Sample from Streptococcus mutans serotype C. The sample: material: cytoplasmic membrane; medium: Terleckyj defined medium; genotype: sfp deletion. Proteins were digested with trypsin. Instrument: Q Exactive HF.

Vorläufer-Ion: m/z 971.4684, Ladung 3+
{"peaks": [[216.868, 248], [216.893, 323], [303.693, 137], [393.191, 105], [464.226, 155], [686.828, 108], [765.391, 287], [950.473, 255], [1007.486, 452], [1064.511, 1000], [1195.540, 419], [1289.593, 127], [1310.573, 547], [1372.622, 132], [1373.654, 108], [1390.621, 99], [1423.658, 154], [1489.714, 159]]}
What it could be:
1. SVLNEGEREFGATVIDMGGGQTTVASMR: 90%
Mods: none
Calculated monoisotopic mass: 2911.3804 Da
Bonds covered: 10 of 27
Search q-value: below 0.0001
Precursor neutral mass: 2911.383 Da
Explained peaks:
ion	m/z
y3	393.191
y4	464.226
y7	765.391
y9	950.473
y10	1007.486
y11	1064.511
y12	1195.540
y13	1310.573
y14	1423.658
b12	1289.593
b14	1489.714
b13-18	1372.622
b13-17	1373.654
b13-18^2	686.828